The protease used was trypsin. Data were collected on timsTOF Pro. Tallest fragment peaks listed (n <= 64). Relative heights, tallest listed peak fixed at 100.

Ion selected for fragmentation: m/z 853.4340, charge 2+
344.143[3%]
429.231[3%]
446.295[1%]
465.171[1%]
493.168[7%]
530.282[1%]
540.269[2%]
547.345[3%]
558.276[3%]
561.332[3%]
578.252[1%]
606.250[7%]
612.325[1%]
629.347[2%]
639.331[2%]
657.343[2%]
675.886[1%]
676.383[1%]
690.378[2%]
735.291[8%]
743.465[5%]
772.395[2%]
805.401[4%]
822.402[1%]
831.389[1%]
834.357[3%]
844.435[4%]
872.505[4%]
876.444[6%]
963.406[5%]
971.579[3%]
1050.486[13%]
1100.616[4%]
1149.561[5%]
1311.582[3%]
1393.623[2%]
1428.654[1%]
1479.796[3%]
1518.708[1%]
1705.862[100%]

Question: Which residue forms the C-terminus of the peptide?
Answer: K, lysine.

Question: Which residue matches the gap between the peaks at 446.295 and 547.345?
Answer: The gap amounts to 101.050; the matching residue is threonine (T) at residue mass 101.048.

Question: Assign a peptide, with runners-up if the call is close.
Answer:
  [-17.0265]-QDEHLEVEPVTSVLK [0.99]

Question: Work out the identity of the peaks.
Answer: {"446.295": "y4", "465.171": "a4", "493.168": "b4", "547.345": "y5", "578.252": "a5", "606.250": "b5", "675.886": "y12^2", "676.383": "y12^2+i", "735.291": "b6", "743.465": "y7", "834.357": "b7", "844.435": "precursor-H2O^2", "872.505": "y8", "963.406": "b8", "971.579": "y9", "1100.616": "y10", "1428.654": "b13-H2O", "1479.796": "y13", "1705.862": "precursor"}

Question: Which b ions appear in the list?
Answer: b4, b5, b6, b7 and b8.